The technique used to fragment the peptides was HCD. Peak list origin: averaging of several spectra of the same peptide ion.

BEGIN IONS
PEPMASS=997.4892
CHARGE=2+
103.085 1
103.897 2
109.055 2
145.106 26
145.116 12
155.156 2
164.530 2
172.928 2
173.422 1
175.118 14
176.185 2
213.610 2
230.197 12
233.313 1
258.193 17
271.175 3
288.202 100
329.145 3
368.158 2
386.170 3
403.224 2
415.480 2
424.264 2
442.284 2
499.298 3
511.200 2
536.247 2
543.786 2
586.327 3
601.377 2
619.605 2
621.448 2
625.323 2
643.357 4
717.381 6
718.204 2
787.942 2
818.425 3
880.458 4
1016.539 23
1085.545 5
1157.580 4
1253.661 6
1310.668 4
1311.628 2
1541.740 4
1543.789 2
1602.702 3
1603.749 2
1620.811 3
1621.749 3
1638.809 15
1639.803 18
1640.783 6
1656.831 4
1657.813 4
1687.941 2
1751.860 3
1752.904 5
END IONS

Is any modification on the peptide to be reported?
Yes. Reportable: an iTRAQ 4-plex tag on the N-terminus and phosphorylation on S9.

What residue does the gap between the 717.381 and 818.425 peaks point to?
The match is threonine (T): gap 101.044, residue mass 101.048.

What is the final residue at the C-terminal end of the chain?
The residue is arginine (R).

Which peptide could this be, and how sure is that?
(+144.10)-LPSGSGPAS(+79.97)PTTGSAVDIR
Assignment confidence: 99%
Not ruled out: none close

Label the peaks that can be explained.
{"y1+": 175.118, "y2+": 288.202, "y3+": 403.224, "y7+": 717.381, "y8+": 818.425, "y10+": 1016.539, "b1+": 258.193, "b3+": 442.284, "b4+": 499.298, "b5+": 586.327, "b6+": 643.357, "y2-NH3+": 271.175, "y11-H3PO4+": 1085.545, "y13-H3PO4+": 1253.661, "y14-H3PO4+": 1310.668, "y17-H3PO4+": 1541.740, "y17-H2O+": 1621.749, "y18-H3PO4+": 1638.809, "b3-H2O+": 424.264, "b6-H2O+": 625.323, "b9-H3PO4+": 880.458, "a1+": 230.197, "PSGS internal": 329.145, "PSGSG internal": 386.170, "intact tag": 145.106, "y18-H3PO4+ isotope": 1639.803, "y18-H3PO4+ 2nd isotope": 1640.783}

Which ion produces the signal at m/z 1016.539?
mz=1016.539; ion=y10+; description=the last 10 residues (PTTGSAVDIR), charge 1+

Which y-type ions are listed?
y1, y2, y3, y7, y8 and y10.

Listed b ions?
b1, b3, b4, b5 and b6.